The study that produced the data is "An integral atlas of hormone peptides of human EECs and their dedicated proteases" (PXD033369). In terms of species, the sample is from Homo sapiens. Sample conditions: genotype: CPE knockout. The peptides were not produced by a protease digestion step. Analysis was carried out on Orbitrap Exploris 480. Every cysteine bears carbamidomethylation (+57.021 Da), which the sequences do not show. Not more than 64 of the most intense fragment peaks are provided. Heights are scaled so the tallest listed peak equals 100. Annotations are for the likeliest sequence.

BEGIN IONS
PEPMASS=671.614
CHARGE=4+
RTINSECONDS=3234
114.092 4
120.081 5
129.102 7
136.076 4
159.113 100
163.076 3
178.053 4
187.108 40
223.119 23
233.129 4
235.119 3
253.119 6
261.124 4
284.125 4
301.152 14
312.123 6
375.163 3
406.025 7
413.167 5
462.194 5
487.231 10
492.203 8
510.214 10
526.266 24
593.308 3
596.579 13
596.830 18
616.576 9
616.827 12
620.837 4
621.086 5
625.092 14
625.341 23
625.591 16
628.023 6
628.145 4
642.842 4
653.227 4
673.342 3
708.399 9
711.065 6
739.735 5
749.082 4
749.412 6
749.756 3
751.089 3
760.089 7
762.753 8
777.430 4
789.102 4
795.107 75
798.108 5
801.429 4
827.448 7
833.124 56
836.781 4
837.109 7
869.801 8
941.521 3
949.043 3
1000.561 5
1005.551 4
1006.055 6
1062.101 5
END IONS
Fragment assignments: 159.113 = a2 | 795.107 = y21 3+ | 833.124 = y22 3+ | 187.108 = b2 | 625.341 = y22 4+ isotope | 596.830 = y21 4+ isotope | 625.591 = y22 4+ 2nd isotope | 625.092 = y22 4+ | 301.152 = b3 | 596.579 = y21 4+ | 487.231 = y4 | 708.399 = y19 3+ | 762.753 = y20 3+ | 1006.055 = b18 2+ | 253.119 = y2 | 628.023 = y17 3+ | 1000.561 = y9 | 1062.101 = y19 2+ | 120.081 = F immonium | 801.429 = y7 | 284.125 = b3-NH3 | 136.076 = Y immonium | 233.129 = internal PY-CO | 1005.551 = y18 2+ | 261.124 = internal PY | 235.119 = internal PH | 941.521 = y17 2+
Sequence: SVNPYLQGQRLDNVVAKKSVPHFS
Estimated confidence: 0.90
Modified residues: none
Formula: C120H191N35O35
Calculated monoisotopic mass: 2682.4242 Da
Intensity explained: 66%
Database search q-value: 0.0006
Protein: Neuroendocrine protein 7B2 (SCG5, P05408)
Residues: 182-205
Protein's organism: Homo sapiens
Order not shown by the fragments: S1-V2, G8-V15, A16-K17, S19-V20, P21-H22, F23-S24